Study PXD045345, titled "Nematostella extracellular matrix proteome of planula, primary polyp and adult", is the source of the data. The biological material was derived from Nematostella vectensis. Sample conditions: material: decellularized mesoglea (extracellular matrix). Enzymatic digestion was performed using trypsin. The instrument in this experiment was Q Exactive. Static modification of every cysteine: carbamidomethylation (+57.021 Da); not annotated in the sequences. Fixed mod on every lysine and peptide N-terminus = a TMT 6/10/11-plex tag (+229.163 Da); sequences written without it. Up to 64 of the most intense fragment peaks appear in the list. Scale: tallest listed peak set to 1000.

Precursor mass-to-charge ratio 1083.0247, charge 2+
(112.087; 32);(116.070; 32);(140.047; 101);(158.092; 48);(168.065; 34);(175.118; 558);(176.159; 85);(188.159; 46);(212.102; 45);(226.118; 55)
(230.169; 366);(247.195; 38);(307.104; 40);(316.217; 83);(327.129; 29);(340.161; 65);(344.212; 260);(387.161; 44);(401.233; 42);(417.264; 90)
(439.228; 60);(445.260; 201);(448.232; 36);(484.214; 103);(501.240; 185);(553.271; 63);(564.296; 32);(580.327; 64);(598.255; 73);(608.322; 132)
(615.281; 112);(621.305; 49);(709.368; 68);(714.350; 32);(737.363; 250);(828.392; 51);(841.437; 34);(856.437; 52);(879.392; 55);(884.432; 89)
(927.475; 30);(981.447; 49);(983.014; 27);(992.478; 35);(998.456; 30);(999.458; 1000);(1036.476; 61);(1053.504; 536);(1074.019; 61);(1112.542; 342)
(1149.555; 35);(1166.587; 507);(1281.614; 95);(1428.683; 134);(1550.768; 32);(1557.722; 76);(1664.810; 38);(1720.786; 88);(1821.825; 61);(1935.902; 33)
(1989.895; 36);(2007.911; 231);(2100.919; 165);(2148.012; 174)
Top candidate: NTYEFDIPQNVNPNDR
Confidence: 0.99
Lower-ranked matches: n/a
PTMs: only the fixed ones
Formula: C91[13C]4H142N25[15N]O32
Explained intensity: 82%
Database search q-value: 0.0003
From protein: Uncharacterized protein (NEMVEDRAFT_v1g240898, A7RV51)
Protein's organism: Nematostella vectensis
Order not fixed by the main ion series: P8-Q9, P13-D15
Peak labels: [(112.087, "Imm-R-NH3"), (158.092, "y1-NH3"), (175.118, "y1"), (212.102, "NP internal"), (226.118, "PQ internal"), (230.169, "whole tag"), (316.217, "a1"), (327.129, "PND internal"), (340.161, "PQN internal"), (344.212, "b1"), (387.161, "y3-NH3"), (417.264, "a2"), (439.228, "PQNV internal"), (445.260, "b2"), (484.214, "y4-NH3"), (501.240, "y4"), (553.271, "PQNVN internal"), (580.327, "a3"), (598.255, "y5-NH3"), (608.322, "b3"), (615.281, "y5"), (709.368, "a4"), (714.350, "y6"), (737.363, "b4"), (828.392, "y7"), (856.437, "a5"), (884.432, "b5"), (981.447, "b6-H2O"), (999.458, "b6"), (1036.476, "y9-NH3"), (1053.504, "y9"), (1074.019, "parent-H2O 2+"), (1112.542, "b7"), (1149.555, "y10-NH3"), (1166.587, "y10"), (1281.614, "y11"), (1428.683, "y12"), (1550.768, "b11"), (1557.722, "y13"), (1664.810, "b12"), (1720.786, "y14"), (1821.825, "y15")]